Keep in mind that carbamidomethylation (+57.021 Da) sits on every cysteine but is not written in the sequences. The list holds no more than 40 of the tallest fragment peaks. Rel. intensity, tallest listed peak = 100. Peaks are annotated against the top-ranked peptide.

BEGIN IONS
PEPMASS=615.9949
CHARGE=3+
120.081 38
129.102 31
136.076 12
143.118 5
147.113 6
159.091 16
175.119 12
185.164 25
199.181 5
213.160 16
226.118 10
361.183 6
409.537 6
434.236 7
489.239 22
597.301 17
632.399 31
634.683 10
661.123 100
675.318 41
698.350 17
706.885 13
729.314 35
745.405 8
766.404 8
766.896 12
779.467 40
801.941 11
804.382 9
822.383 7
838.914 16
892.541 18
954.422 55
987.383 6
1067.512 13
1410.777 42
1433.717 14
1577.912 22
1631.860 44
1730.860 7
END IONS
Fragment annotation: 147.113 (y1) | 632.399 (y6) | 779.467 (y7) | 892.541 (y8) | 801.941 (y14^2+) | 729.314 (b6) | 954.422 (b8) | 1067.512 (b9) | 129.102 (y1-18) | 120.081 (imm(F))
Ranking: {"DQAREEPQLFSTVVVK": "90%"}
Molecular formula: C81H132N22O27 | Precursor mass error: -0.2 ppm | Intensity explained: 34% | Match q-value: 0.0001 | Source protein: Protocadherin Fat 1 (FAT1, Q14517) | Order not shown by the fragments: D1-Q2, A3-E6, P7-Q8, S11-V15

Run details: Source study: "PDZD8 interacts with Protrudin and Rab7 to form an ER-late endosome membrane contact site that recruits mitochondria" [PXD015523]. organism=Homo sapiens. Sample conditions: strain: HCT116; material: cells; treatment: DSP crosslinking; extract: immunoprecipitation, on-bead tryptic digest. The proteins underwent trypsin digestion. Instrument = Q Exactive Plus. Note that fragments of known charge are reported as if singly charged.